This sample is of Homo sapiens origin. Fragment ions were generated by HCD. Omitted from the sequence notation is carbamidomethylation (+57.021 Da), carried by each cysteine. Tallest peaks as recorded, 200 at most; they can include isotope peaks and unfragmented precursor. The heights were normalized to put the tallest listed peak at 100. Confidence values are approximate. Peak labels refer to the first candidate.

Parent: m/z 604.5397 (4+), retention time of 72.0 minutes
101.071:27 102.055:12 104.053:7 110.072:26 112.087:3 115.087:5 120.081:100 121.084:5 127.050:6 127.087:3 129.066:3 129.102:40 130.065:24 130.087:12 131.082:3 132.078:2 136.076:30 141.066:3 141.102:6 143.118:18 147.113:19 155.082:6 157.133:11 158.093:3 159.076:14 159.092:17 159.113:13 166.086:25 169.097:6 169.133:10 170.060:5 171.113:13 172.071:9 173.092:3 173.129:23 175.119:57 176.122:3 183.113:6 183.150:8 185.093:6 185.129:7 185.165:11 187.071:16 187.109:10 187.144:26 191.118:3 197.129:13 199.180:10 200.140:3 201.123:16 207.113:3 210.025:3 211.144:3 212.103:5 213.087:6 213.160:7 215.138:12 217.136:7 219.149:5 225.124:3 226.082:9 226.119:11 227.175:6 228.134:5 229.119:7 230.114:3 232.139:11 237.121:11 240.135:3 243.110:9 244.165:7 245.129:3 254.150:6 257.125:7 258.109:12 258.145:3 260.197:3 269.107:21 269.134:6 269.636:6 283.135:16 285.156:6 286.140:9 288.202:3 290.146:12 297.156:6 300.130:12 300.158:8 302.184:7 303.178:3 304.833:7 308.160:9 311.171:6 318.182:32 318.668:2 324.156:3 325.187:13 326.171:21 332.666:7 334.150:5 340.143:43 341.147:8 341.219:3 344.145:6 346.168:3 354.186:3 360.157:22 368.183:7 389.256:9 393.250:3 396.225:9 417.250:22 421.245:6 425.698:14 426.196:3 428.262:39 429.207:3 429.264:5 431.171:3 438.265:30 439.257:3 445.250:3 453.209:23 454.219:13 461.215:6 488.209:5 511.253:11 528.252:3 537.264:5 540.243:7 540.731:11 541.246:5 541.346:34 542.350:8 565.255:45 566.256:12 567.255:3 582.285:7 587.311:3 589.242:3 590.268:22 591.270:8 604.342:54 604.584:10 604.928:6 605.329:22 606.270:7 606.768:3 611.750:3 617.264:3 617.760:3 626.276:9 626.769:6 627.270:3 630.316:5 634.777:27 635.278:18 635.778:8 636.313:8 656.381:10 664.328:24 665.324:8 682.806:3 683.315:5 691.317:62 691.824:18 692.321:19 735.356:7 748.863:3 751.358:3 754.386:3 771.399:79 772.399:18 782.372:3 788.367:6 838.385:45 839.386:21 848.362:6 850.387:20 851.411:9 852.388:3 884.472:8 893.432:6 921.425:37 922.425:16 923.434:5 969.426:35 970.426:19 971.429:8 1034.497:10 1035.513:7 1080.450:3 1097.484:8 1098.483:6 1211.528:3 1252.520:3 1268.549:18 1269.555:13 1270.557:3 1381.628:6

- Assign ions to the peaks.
  y1 +R at 175.119; y2 +D at 290.146; y3 +Y at 453.209; y4 +H at 590.268; y5 +T at 691.317; y6 +F at 838.385; y7 +M at 969.426; y8 +Q at 1097.484; y9 +N at 1211.528; y9++ at 606.270; y10 +G at 1268.549; y10++ at 634.777; y11 +L at 1381.628; b2 +MH at 269.107; b3 +A at 340.143; b5 +PQ at 565.255; b5++ at 283.135; b6 +V at 664.328; b6++ at 332.666; b7 +A at 735.356; b7++ at 368.183; b8 +D at 850.387; b8++ at 425.698; b9 +A at 921.425; b9++ at 461.215; y1-NH3 at 158.093; y8-NH3 at 1080.450; y8-H2O++ at 540.243; y8-NH3++ at 540.731; y11-NH3++ at 682.806; b6-NH3++ at 324.156; a5 at 537.264; a9 at 893.432; int. AP-CO at 141.102; int. VA-CO at 143.118; int. AI-CO at 157.133; int. AD-CO at 159.076; int. AP at 169.097; int. VA at 171.113; int. GN at 172.071; int. AI at 185.129; int. AD at 187.071; int. IL-CO at 199.180; int. QV-CO at 200.140; int. PQ at 226.119; int. IL at 227.175; int. QV at 228.134; int. NQ at 243.110; int. ADA at 258.109; int. LGN at 285.156; int. VAD at 286.140; int. APQ at 297.156; int. GNQ at 300.130; int. PQV at 325.187; int. APQV at 396.225; int. GNQM at 431.171; int. PQVAD at 511.253; int. PQVADA at 582.285; immonium Q at 101.071; immonium M at 104.053; immonium H at 110.072; immonium R-NH3 at 112.087; immonium F at 120.081; immonium Y at 136.076; immonium F iso1 at 121.084; y1 iso1 at 176.122; b3 iso1 at 341.147; b8++ iso1 at 426.196; b5 iso1 at 566.256; b5 iso2 at 567.255; y4 iso1 at 591.270; y9++ iso1 at 606.768; y10++ iso1 at 635.278; y10++ iso2 at 635.778; y5 iso1 at 692.321; y6 iso1 at 839.386; b9 iso1 at 922.425; b9 iso2 at 923.434; y7 iso1 at 970.426; y7 iso2 at 971.429; y8 iso1 at 1098.483; y10 iso1 at 1269.555; y10 iso2 at 1270.557

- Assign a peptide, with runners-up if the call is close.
  MHAPQVADAILGNQMFTHYDR
Posterior probability: 0.99

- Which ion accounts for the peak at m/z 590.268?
  m/z 590.268 represents y4, namely the last 4 residues (HYDR), charge 1+.

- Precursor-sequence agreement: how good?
  theoretical_mz=604.5388; error=+1.5 ppm.